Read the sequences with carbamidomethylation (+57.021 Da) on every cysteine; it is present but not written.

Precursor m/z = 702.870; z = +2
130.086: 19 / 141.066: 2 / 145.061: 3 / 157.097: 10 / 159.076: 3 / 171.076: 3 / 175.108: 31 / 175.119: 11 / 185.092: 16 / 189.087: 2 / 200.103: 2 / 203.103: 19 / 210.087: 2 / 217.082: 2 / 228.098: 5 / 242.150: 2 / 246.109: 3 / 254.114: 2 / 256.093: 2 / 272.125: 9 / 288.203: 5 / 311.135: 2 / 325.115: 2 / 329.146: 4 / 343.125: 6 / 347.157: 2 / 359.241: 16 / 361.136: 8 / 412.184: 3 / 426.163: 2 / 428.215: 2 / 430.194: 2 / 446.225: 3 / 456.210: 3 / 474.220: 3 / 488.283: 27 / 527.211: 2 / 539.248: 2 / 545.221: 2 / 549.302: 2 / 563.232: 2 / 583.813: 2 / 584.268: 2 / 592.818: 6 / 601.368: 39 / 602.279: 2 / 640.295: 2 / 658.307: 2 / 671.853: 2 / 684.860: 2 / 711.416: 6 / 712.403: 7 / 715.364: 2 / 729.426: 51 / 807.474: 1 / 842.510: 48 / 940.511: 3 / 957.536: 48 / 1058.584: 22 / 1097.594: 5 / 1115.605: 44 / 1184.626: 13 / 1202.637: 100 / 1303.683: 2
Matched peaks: GT-18 internal = 141.066; SG internal = 145.061; GT internal = 159.076; TS-18 internal = 171.076; a2 = 175.108; y1 = 175.119; b2-18 = 185.092; TS internal = 189.087; b2 = 203.103; TD internal = 217.082; TSG-18 internal = 228.098; LQ internal = 242.150; TSG internal = 246.109; b3-18 = 272.125; y2 = 288.203; b4-18 = 329.146; b4 = 347.157; y3 = 359.241; SGTD internal = 361.136; b5-18 = 430.194; y4 = 488.283; b6-18 = 545.221; y10-18(2+) = 549.302; b6 = 563.232; y11-18(2+) = 592.818; y5 = 601.368; b7-18 = 658.307; y6-18 = 711.416; y6-17 = 712.403; y6 = 729.426; y7 = 842.510; y8-17 = 940.511; y8 = 957.536; y9 = 1058.584; y10-18 = 1097.594; y10 = 1115.605; y11-18 = 1184.626; y11 = 1202.637; y12 = 1303.683
Sequence: TTSGTDLQIEALR
Estimated confidence: 99%
PTMs: none
Chemical formula: C58H101N17O23
Intensity explained: 88%
Cleavages seen: 12 of 12
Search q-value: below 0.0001
From protein: Uncharacterized protein (Fjoh_2051, A5FI91)
Measured neutral mass: 1403.725 Da
Stretches of unproven order: none

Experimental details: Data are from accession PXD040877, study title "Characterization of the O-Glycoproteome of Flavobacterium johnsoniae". The sample analysed here came from Flavobacterium johnsoniae UW101. Sample details: strain: UW101; extract: SDS-PAGE gel bands, trypsin digest. Proteolysis was carried out with trypsin. Instrument for these spectra: Orbitrap Fusion Lumos.